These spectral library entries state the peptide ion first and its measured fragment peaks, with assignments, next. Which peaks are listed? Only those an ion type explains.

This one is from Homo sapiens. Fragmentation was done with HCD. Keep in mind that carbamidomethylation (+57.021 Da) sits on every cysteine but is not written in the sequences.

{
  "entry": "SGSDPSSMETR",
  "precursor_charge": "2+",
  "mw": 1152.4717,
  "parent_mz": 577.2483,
  "mz": [117.0678,145.0627,157.0989,185.0581,185.0942,203.0685,204.0976,214.0848,232.0955,276.1710,329.1140,347.1235,404.1903,405.2148,536.2496,623.2913,710.3229,807.3752,922.4045],
  "abundance": [0.04,0.26,0.02,0.03,0.04,0.02,0.02,0.08,0.10,0.15,0.17,0.13,0.08,0.02,0.03,0.13,0.22,1.00,0.11],
  "label": ["a2","b2","PS-CO internal","SD-H2O internal","PS internal","SD internal","a3","b3-H2O","b3","y2","b4-H2O","b4","y7++","y3","y4","y5","y6","y7","y8"]
}
Match confidence: 0.99

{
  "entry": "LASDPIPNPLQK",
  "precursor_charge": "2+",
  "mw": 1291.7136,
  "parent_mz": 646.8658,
  "mz": [129.1026,130.0867,147.1130,157.1340,183.1496,185.1289,211.1448,212.1041,256.0929,258.1452,272.1619,274.1041,275.1712,300.1187,326.1739,339.2041,348.7060,369.1785,387.1895,413.2042,422.2412,453.7782,468.2910,484.2385,485.3092,550.2996,599.3568,696.4048,809.4858,906.5441,1021.5834,1108.5923],
  "abundance": [0.08,0.04,0.03,0.36,0.22,0.32,0.15,0.04,0.03,0.03,0.08,0.02,0.02,0.09,0.03,0.08,0.08,0.09,0.08,0.02,0.07,0.02,0.02,0.03,0.33,0.07,0.02,1.00,0.03,0.41,0.02,0.08],
  "label": ["y1-H2O","y1-NH3","y1","a2","PI-CO internal","b2","PI internal","PN internal","ASD-H2O internal","y2-NH3","b3","ASD internal","y2","SDP internal","DPI internal","PLQ internal","y6++","b4-H2O","b4","SDPI internal","PIPN internal","y8++","y4-NH3","b5","y4","PNPLQ internal","y5","y6","y7","y8","y9","y10"]
}
Match confidence: 0.99

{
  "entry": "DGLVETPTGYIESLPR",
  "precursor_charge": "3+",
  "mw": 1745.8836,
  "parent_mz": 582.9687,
  "mz": [102.0554,136.0758,143.1177,145.0607,158.0930,171.1129,173.0558,173.1283,175.1193,181.0972,185.1653,199.1082,201.1235,203.1028,213.0873,213.1596,215.1389,229.1185,231.0973,238.1189,243.1342,255.1452,256.1291,258.1446,272.1721,286.1399,312.1533,330.1659,368.2310,385.2059,385.2545,419.1947,472.2882,532.2745,566.8030,601.3305,615.2986,661.3212,714.4136,870.4186,877.4764,934.5005,1015.4751,1035.5502,1114.5897,1132.5967],
  "abundance": [0.05,0.71,0.06,0.05,0.02,0.21,0.14,0.06,0.16,0.07,0.04,0.15,0.11,0.02,0.06,0.02,0.05,0.21,0.05,0.10,0.08,0.41,0.08,0.21,0.42,0.59,0.05,0.08,0.02,0.07,0.11,0.09,0.77,0.02,0.05,1.00,0.05,0.02,0.42,0.02,0.08,0.29,0.02,0.19,0.02,0.13],
  "label": ["immonium E","immonium Y","GL-CO internal","a2","y1-NH3","GL internal","b2","SL-CO internal","y1","TP-H2O internal","LV-CO internal","TP internal","SL internal","ET-CO internal","ET-H2O internal","LV internal","IE-CO internal","VE internal","ET internal","PTG-H2O internal","IE internal","y2-NH3","PTG internal","a3","y2","b3","VET-H2O internal","VET internal","y3-NH3","b4","y3","PTGY internal","y4","PTGYI internal","y10++","y5","b6","PTGYIE internal","y6","b9","y7","y8","b10-H2O","y9","y10-H2O","y10"]
}
Match confidence: 0.99